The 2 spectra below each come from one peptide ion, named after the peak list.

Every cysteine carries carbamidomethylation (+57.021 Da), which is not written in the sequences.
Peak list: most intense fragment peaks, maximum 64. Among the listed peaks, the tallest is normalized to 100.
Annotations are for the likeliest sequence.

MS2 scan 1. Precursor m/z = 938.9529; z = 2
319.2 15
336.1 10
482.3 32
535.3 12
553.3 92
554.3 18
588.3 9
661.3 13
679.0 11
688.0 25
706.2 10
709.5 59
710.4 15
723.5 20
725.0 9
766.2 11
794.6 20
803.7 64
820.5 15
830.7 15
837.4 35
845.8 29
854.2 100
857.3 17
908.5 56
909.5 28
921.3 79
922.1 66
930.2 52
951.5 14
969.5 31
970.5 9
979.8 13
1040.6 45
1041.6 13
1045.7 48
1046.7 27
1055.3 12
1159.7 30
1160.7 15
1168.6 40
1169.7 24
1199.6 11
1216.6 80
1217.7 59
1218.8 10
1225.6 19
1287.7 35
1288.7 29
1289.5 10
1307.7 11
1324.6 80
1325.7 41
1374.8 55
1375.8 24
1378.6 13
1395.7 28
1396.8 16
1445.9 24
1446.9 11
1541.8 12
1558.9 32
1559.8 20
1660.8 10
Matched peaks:
319.2 y3
482.3 y4
553.3 y5
709.5 y7
837.4 y8
908.5 y9
1045.7 y10
1159.7 y11
1216.6 y12
1287.7 y13
1374.8 y14
688.0 y14++
1445.9 y15
723.5 y15++
803.7 y16++
854.2 y17++
661.3 b7
969.5 b10
1040.6 b11
1168.6 b12
1225.6 b13
1324.6 b14
1395.7 b15
1558.9 b16
830.7 b17++
535.3 y5-H2O
820.5 y8-NH3
1199.6 y12-NH3
679.0 y14-H2O++
794.6 y16-H2O++
951.5 b10-H2O
1307.7 b14-NH3
1378.6 b15-NH3
1541.8 b16-NH3
930.2 precursor-H2O++
554.3 y5 iso1
710.4 y7 iso1
909.5 y9 iso1
970.5 b10 iso1
1041.6 b11 iso1
1046.7 y10 iso1
1160.7 y11 iso1
1169.7 b12 iso1
1217.7 y12 iso1
1288.7 y13 iso1
1325.7 b14 iso1
1375.8 y14 iso1
1396.8 b15 iso1
1446.9 y15 iso1
1559.8 b16 iso1
Peptide: GITCASAGNHAQGVAYTAK
Assignment confidence: 99%
Alternatives: none in contention
Bond coverage: 16 of 18; Protein: L-threonine dehydratase biosynthetic IlvA (ilvA, Q99SJ1); Location: 75-93

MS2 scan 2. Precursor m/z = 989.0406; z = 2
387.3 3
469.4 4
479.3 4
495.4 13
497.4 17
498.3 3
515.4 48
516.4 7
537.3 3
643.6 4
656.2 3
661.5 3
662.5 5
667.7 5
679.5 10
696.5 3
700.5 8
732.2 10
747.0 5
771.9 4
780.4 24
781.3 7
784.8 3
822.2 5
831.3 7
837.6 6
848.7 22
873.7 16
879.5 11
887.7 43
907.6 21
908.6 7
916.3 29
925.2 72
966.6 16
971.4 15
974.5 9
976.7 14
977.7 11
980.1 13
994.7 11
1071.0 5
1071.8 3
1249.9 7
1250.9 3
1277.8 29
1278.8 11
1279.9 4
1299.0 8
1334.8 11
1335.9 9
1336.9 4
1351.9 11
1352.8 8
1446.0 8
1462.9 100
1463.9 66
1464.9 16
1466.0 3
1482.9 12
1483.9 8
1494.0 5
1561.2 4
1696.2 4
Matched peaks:
515.4 y5
643.6 y6
700.5 y7
1482.9 y14
848.7 y16++
495.4 b5
679.5 b7
907.6 b9
994.7 b10
1277.8 b12
1334.8 b13
1462.9 b14
732.2 b14++
887.7 b17++
916.3 b18++
497.4 y5-H2O
661.5 b7-H2O
662.5 b7-NH3
976.7 b10-H2O
1446.0 b14-NH3
1249.9 a12
966.6 y9-NH3 or a10
980.1 precursor-H2O++
516.4 y5 iso1
908.6 b9 iso1
977.7 b10-H2O iso1
1278.8 b12 iso1
1335.9 b13 iso1
1463.9 b14 iso1
1483.9 y14 iso1
Peptide: APIGRPSPMSPWGKPTLGK
Assignment confidence: 99%
Alternatives: none in contention
Bond coverage: 10 of 18; Protein: Large ribosomal subunit protein uL2 (rplB, A6QJ89); Location: 239-257

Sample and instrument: The specimen is from Staphylococcus aureus subsp. aureus str. Newman. Peptides were generated by digestion with trypsin. Fragment masses are of low resolution, good to about 0.5 m/z.